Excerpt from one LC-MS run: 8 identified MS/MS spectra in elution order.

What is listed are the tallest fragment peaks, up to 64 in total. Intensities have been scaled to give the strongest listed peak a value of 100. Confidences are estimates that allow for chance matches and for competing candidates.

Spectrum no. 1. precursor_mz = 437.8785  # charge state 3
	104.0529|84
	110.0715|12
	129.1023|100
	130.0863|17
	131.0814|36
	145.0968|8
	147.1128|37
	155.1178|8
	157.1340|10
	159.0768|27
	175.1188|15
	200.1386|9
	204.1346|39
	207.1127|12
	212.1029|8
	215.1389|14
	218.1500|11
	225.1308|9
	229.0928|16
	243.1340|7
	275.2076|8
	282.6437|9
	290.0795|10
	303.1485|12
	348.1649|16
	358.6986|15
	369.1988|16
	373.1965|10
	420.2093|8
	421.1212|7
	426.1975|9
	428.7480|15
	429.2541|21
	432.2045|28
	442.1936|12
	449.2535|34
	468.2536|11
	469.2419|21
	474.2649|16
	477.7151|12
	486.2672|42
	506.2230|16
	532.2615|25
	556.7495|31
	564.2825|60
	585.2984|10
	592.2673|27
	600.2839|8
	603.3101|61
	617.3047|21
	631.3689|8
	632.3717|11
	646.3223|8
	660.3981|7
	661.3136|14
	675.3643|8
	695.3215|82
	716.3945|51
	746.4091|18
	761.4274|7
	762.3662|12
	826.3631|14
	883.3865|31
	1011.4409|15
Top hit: KATGAGMMDC[+71.0371]KK (confidence 0.90)
Protein's organism: Cellulophaga lytica
Measured neutral mass: 1310.614 Da
Peaks accounted for: 147.11 [y1] | 275.21 [y2] | 449.25 [y3] | 225.13 [y3++] | 564.28 [y4] | 282.64 [y4++] | 695.32 [y5] | 348.16 [y5++] | 826.36 [y6] | 883.39 [y7] | 442.19 [y7++] | 477.72 [y8++] | 1011.44 [y9] | 506.22 [y9++] | 556.75 [y10++] | 592.27 [y11++] | 200.14 [b2] | 486.27 [b6] | 617.30 [b7] | 129.10 [y1-H2O] | 130.09 [y1-NH3] | 468.25 [b6-H2O] | 469.24 [b6-NH3] | 600.28 [b7-NH3] | 432.20 [parent-NH3+++] | 131.08 [int TG-CO] | 159.08 [int TG] | 290.08 [int DC[+71.0371]] | 303.15 [int C[+71.0371]K] | 421.12 [int MDC[+71.0371]] | 104.05 [imm M]

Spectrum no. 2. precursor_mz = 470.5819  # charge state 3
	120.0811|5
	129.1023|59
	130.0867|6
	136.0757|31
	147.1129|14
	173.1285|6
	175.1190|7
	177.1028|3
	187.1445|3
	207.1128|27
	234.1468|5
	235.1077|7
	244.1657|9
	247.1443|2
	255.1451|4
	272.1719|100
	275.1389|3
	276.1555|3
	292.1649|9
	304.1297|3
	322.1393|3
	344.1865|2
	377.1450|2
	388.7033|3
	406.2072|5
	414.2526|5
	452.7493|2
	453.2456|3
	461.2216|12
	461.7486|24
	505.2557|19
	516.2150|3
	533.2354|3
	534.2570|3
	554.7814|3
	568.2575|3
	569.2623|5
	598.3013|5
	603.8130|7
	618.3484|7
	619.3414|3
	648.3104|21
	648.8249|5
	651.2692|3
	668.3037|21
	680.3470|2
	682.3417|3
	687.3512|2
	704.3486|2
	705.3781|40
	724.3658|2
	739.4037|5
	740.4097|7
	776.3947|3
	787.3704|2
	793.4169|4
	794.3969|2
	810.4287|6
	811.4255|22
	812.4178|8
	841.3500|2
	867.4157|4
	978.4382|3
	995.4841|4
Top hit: ITSIQYNKAEDK (confidence 0.90)
Modified residues: none
Monoisotopic mass: 1408.7198 Da
Share of listed intensity explained: 23%
Protein's organism: Cellulophaga lytica
Measured neutral mass: 1408.724 Da
Stretches of unproven order: N7-D11
Peaks accounted for: 147.11 [y1] | 704.35 [y6] | 867.42 [y7] | 995.48 [y8] | 554.78 [y9++] | 598.30 [y10++] | 648.82 [y11++] | 129.10 [y1-H2O] | 130.09 [y1-NH3] | 978.44 [y8-NH3] | 187.14 [a2] | 136.08 [imm Y]

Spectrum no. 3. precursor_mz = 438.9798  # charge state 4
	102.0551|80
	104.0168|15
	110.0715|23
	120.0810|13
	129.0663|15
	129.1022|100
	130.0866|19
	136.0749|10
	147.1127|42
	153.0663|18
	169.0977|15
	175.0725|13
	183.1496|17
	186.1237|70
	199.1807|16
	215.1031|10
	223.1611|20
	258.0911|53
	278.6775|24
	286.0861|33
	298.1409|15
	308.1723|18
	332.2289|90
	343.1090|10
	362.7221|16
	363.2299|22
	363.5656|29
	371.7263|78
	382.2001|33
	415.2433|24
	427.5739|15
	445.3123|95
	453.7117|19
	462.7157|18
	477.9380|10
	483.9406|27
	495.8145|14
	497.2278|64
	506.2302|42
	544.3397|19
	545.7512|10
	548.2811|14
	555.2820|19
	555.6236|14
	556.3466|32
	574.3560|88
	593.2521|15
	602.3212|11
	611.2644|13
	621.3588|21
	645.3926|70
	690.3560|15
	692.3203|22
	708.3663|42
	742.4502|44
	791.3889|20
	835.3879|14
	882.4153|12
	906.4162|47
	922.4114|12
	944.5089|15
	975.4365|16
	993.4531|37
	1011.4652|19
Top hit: EC[+71.0371]GIHVVDSPAEIGKK (confidence 0.90)
Protein's organism: Cellulophaga lytica
Measured neutral mass: 1751.890 Da
Peaks accounted for: 147.11 [y1] | 332.23 [y3] | 445.31 [y4] | 223.16 [y4++] | 574.36 [y5] | 645.39 [y6] | 742.45 [y7] | 371.73 [y7++] | 415.24 [y8++] | 944.51 [y9] | 483.94 [y14+++] | 611.26 [b5] | 462.72 [b8++] | 1011.47 [b9] | 506.23 [b9++] | 129.10 [y1-H2O] | 130.09 [y1-NH3] | 556.35 [y5-H2O] | 278.68 [y5-H2O++] | 362.72 [y7-H2O++] | 286.09 [b2-H2O] | 343.11 [b3-H2O] | 593.25 [b5-H2O] | 692.32 [b6-H2O] | 791.39 [b7-H2O] | 906.42 [b8-H2O] | 453.71 [b8-H2O++] | 993.45 [b9-H2O] | 497.23 [b9-H2O++] | 545.75 [b10-H2O++] | 102.06 [a1] | 169.10 [int PA] | 186.12 [int GK] | 215.10 [int VD] | 298.14 [int PAE] | 308.17 [int GIH] | 110.07 [imm H]

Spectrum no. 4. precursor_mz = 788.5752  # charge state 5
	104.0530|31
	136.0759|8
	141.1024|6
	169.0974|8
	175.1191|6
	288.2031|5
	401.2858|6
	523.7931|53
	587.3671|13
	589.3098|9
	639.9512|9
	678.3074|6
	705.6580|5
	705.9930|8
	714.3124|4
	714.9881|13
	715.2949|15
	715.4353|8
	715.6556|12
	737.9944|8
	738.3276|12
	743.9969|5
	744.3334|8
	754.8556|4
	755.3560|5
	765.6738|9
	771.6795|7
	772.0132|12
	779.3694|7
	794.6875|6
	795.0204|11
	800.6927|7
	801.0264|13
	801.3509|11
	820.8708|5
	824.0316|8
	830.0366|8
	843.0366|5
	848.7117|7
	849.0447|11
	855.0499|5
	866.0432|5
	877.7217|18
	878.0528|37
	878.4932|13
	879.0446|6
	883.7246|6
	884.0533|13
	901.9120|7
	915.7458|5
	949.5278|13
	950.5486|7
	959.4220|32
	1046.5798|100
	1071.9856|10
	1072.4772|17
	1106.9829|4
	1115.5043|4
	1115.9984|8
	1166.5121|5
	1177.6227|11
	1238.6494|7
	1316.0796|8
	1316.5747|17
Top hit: VGGKYSDNWHLNHMYDPQSTSSGSIMPAYQWLIR (confidence 0.90)
Modified residues: none
Monoisotopic mass: 3937.8305 Da
Share of listed intensity explained: 58%
Protein's organism: Cellulophaga lytica
Measured neutral mass: 3937.840 Da
Stretches of unproven order: V1-H13, M14-Y15, P17-Q18, T20-S24, Y29-Q30
Peaks accounted for: 175.12 [y1] | 288.20 [y2] | 401.29 [y3] | 587.37 [y4] | 878.49 [y6] | 949.53 [y7] | 1046.58 [y8] | 523.79 [y8++] | 1177.62 [y9] | 589.31 [y9++] | 754.86 [b13++] | 901.91 [b15++] | 959.42 [b16++] | 639.95 [b16+++] | 1071.99 [b18++] | 714.99 [b18+++] | 1115.50 [b19++] | 744.00 [b19+++] | 883.72 [b24+++] | 1106.98 [b19-NH3++] | 1316.08 [b24-H2O++] | 1316.57 [b24-NH3++] | 141.10 [int PA-CO] | 169.10 [int PA] | 104.05 [imm M] | 136.08 [imm Y] | 744.33 [b19+++ M+1] | 755.36 [b13++ M+1] | 884.05 [b24+++ M+1] | 1116.00 [b19++ M+1]

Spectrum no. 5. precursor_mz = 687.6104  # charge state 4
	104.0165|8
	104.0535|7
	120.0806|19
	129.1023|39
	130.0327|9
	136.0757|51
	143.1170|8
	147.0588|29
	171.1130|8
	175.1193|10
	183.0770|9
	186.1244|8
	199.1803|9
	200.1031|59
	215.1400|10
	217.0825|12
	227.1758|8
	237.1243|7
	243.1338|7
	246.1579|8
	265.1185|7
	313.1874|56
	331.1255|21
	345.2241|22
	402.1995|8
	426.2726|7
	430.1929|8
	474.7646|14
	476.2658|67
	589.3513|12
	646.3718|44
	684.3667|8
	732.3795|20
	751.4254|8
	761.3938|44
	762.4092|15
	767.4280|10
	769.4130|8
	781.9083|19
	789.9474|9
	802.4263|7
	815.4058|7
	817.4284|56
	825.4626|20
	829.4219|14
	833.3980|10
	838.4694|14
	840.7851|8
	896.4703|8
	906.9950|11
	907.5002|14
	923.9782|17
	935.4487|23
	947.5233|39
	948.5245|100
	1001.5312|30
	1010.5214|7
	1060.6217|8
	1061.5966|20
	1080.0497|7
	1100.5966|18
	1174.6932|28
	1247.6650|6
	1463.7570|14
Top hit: IEKPEAVENIDKIVAYC[+71.0371]DGLMVAR (confidence 0.90)
Protein's organism: Cellulophaga lytica
Measured neutral mass: 2746.412 Da
Peaks accounted for: 175.12 [y1] | 246.16 [y2] | 345.22 [y3] | 476.27 [y4] | 589.35 [y5] | 646.37 [y6] | 761.39 [y7] | 935.45 [y8] | 243.13 [b2] | 767.43 [b7] | 896.47 [b8] | 1010.52 [b9] | 789.95 [b14++] | 825.46 [b15++] | 907.00 [b16++] | 1080.05 [b19++] | 215.14 [a2] | 104.05 [imm M] | 136.08 [imm Y] | 907.50 [b16++ M+1]
Further peaks fit a co-eluting peptide: TDNVAVTDFVYSSELFKK (3+, m/z 688.35): 217.08 [b2] | 331.13 [b3] | 430.19 [b4] | 838.47 [y7] | 1001.53 [y8] | 1100.60 [y9] | 1247.67 [y10]

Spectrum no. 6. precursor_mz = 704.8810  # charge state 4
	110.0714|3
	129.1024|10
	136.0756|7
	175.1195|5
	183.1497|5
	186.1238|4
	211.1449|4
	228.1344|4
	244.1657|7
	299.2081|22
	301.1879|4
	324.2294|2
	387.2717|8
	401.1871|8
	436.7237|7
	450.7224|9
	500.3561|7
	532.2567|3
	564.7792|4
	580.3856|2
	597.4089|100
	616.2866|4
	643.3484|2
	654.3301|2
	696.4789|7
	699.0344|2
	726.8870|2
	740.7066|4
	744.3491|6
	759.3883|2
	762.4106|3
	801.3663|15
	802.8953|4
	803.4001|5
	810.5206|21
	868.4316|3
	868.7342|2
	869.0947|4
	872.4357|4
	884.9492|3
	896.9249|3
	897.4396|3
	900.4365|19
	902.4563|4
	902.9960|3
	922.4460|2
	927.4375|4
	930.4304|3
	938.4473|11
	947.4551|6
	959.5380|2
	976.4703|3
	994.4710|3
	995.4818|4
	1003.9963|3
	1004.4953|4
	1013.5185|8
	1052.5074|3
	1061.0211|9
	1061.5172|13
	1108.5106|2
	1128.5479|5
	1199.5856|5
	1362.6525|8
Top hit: C[+71.0371]DRVAQGVIDAYKNMGTINVPIIVR (confidence 0.90)
Protein's organism: Cellulophaga lytica
Measured neutral mass: 2815.495 Da
Peaks accounted for: 175.12 [y1] | 387.27 [y3] | 500.36 [y4] | 597.41 [y5] | 299.21 [y5++] | 696.48 [y6] | 810.52 [y7] | 616.29 [b5] | 744.35 [b6] | 801.37 [b7] | 401.19 [b7++] | 900.44 [b8] | 450.72 [b8++] | 1013.52 [b9] | 1128.55 [b10] | 564.78 [b10++] | 1199.59 [b11] | 1362.65 [b12] | 802.90 [b14++] | 896.92 [b16++] | 947.46 [b17++] | 1004.00 [b18++] | 1061.02 [b19++] | 740.71 [b20+++] | 580.39 [y5-NH3] | 938.45 [b17-H2O++] | 995.48 [b18-NH3++] | 1052.51 [b19-NH3++] | 872.44 [a8] | 183.15 [int PI-CO] | 211.14 [int PI] | 228.13 [int IN] | 324.23 [int PII] | 136.08 [imm Y] | 803.40 [b14++ M+1] | 1004.50 [b18++ M+1] | 1061.52 [b19++ M+1]

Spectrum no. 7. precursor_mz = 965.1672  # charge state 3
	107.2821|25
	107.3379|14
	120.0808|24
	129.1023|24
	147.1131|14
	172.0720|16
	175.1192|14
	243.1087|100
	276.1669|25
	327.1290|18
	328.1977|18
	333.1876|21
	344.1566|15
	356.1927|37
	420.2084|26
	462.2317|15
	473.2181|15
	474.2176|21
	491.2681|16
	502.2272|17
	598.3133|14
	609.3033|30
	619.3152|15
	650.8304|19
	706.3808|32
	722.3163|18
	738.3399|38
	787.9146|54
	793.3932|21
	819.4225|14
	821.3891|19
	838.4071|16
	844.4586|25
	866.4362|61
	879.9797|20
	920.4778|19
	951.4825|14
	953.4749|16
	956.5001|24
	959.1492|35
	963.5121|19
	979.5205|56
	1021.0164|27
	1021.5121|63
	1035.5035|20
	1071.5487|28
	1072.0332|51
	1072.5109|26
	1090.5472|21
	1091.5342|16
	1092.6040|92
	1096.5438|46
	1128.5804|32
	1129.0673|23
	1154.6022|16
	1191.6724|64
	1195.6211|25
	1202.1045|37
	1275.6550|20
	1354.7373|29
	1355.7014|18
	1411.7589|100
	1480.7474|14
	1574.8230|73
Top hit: ALNC[+71.0371]LKAAEVDTLGDLVSFNKNDLMK (confidence 0.90)
Protein's organism: Cellulophaga lytica
Measured neutral mass: 2892.480 Da
Peaks accounted for: 147.11 [y1] | 1096.54 [y9] | 1195.62 [y10] | 598.31 [y10++] | 1480.75 [y13] | 1090.55 [y20++] | 1154.60 [y21++] | 473.22 [b4] | 650.83 [b12++] | 793.39 [b15++] | 129.10 [y1-H2O] | 1128.58 [b21-H2O++] | 1129.07 [b21-NH3++] | 959.15 [parent-H2O+++] | 120.08 [imm F]
Further peaks fit a co-eluting peptide: GNALYGYVILKEFGETR (2+, m/z 965.51): 172.07 [b2] | 175.12 [y1] | 243.11 [b3] | 276.17 [y2] | 356.19 [b4] | 462.23 [y4] | 609.30 [y5] | 738.34 [y6] | 838.41 [b8] | 866.44 [y7] | 979.52 [y8] | 1092.60 [y9] | 1191.67 [y10] | 1354.74 [y11] | 1411.76 [y12] | 1574.82 [y13]

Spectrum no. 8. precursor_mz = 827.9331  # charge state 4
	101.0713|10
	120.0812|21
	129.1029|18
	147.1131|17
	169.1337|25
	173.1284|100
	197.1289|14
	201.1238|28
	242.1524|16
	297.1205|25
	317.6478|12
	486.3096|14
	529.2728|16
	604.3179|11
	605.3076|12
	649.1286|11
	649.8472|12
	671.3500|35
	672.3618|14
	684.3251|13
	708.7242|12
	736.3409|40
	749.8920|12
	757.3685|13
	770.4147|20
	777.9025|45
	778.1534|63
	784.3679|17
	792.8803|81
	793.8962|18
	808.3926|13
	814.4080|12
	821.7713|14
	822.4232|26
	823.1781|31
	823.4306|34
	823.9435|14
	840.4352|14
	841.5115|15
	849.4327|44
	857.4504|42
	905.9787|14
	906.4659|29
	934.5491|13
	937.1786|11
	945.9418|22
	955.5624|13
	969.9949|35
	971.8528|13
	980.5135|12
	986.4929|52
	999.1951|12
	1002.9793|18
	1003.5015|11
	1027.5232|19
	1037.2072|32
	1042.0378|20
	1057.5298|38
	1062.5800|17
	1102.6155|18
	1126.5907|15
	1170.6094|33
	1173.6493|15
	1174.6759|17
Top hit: SIPVC[+71.0371]IEAENKTDEALLLQLAESVSNSVHK (confidence 0.90)
Protein's organism: Cellulophaga lytica
Measured neutral mass: 3307.703 Da
Peaks accounted for: 147.11 [y1] | 671.35 [y6] | 770.41 [y7] | 857.45 [y8] | 986.49 [y9] | 1057.53 [y10] | 529.27 [y10++] | 1170.61 [y11] | 649.85 [y12++] | 777.90 [y28++++] | 201.12 [b2] | 1126.59 [b20++] | 129.10 [y1-H2O] | 840.44 [y8-NH3] | 173.13 [a2] | 823.43 [parent-H2O++++] | 101.07 [imm Q] | 778.15 [y28++++ M+1]

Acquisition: The study covers Cellulophaga lytica and Pseudosulfitobacter pseudonitzschiae. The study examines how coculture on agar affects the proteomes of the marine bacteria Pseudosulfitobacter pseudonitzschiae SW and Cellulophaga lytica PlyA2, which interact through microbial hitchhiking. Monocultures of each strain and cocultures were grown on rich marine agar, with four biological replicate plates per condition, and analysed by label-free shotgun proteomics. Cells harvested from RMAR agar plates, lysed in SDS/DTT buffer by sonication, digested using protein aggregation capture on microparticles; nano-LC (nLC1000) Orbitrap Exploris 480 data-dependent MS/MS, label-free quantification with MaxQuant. The digest was prepared with trypsin. The spectra come from Orbitrap Exploris 480, and fragmentation was by HCD.